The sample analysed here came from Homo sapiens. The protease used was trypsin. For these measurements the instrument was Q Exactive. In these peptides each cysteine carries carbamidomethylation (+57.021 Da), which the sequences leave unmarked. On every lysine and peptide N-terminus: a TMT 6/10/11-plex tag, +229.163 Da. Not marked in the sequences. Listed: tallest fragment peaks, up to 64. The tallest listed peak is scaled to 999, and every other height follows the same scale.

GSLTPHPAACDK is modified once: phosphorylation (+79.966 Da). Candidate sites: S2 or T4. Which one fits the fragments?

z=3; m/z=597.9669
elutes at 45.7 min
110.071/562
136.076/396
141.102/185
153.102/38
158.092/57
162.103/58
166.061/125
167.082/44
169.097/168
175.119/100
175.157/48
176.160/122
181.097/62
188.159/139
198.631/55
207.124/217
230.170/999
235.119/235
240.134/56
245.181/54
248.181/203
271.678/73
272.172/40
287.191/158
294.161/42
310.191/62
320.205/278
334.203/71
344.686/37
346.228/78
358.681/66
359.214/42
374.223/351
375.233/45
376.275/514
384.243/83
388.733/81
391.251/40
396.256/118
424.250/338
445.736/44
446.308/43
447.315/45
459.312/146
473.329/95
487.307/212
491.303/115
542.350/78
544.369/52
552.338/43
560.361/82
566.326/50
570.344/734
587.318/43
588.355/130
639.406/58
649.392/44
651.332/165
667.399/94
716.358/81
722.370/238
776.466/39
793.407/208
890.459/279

The modification is placed on T4, which gives GSLT[Phospho]PHPAACDK. Localization to T4 is in line with b2 at 374.223 and b3 at 487.307; localization to S2 is not.

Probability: 0.99
Annotated peaks: intact tag (230.170), b4-H3PO4 (570.344), imm H (110.071), y1 (376.275), b2 (374.223), y6 (890.459), y4 (722.370), internal-PH (235.119), internal-PH-CO (207.124), b3 (487.307), y5 (793.407), internal-PA-CO (141.102), internal-PA (169.097), y3 (651.332), b1 (287.191), a3 (459.312), y2 (491.303), b5-H3PO4 (667.399), a2 (346.228), internal-PAA (240.134), y6 2+ (445.736)